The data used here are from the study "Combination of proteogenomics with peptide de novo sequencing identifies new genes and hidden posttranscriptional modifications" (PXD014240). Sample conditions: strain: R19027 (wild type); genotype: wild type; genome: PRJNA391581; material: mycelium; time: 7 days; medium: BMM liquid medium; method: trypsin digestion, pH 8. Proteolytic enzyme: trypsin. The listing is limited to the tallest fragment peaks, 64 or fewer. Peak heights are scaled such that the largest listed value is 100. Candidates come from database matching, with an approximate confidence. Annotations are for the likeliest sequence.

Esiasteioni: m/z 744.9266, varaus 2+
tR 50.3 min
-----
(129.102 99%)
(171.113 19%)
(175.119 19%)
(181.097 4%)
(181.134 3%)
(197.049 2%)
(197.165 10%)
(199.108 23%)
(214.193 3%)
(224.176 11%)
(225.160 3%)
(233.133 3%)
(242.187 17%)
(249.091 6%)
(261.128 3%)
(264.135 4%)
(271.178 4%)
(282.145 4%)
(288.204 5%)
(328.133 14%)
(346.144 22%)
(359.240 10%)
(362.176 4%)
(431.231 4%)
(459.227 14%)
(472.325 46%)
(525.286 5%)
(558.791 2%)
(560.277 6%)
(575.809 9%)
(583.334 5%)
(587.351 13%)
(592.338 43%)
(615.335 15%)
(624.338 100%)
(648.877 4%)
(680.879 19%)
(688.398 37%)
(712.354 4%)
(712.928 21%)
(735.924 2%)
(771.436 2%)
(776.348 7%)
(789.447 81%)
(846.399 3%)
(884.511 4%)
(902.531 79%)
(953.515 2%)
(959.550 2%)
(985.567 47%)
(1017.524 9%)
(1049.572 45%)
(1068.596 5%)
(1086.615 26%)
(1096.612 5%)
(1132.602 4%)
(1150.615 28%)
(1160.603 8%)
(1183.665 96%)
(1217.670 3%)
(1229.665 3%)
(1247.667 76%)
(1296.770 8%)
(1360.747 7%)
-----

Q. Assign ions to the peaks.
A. 175.119 y1, 288.204 y2, 359.240 y3, 472.325 y4, 587.351 y5, 688.398 y6, 789.447 y7, 902.531 y8, 1049.572 y9, 525.286 y9 2+, 1150.615 y10, 575.809 y10 2+, 1247.667 y11, 624.338 y11 2+, 1360.747 y12, 680.879 y12 2+, 242.187 b2, 1017.524 b9, 271.178 y2-NH3, 771.436 y7-H2O, 985.567 y9-CH4SO, 1086.615 y10-CH4SO, 1132.602 y10-H2O, 1183.665 y11-CH4SO, 1229.665 y11-H2O, 592.338 y11-CH4SO 2+, 615.335 y11-H2O 2+, 648.877 y12-CH4SO 2+, 224.176 b2-H2O, 225.160 b2-NH3, 214.193 a2, 712.928 prec-CH4SO 2+, 735.924 prec-H2O 2+, 171.113 PT-CO internal, 181.097 PT-H2O internal, 199.108 PT internal, 233.133 M[+15.9949]L-CO internal, 249.091 TM[+15.9949] internal, 261.128 M[+15.9949]L internal, 328.133 PTM[+15.9949]-H2O internal, 346.144 PTM[+15.9949] internal, 362.176 TM[+15.9949]L internal, 459.227 LPTM[+15.9949] internal, 560.277 PTM[+15.9949]LT internal

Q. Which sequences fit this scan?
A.
- KLPTM[+15.9949]LTTDLALR [99%]

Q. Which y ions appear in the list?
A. y1, y2, y3, y4, y5, y6, y7, y8, y9, y10, y11 and y12.

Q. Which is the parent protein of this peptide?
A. Catalase-peroxidase (katG, A0A8S8ZXI8), residues 344 to 356.

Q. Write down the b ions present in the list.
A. b2 and b9.

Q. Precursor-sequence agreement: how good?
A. By calculation the m/z is 744.9264, which means an error of +0.3 ppm.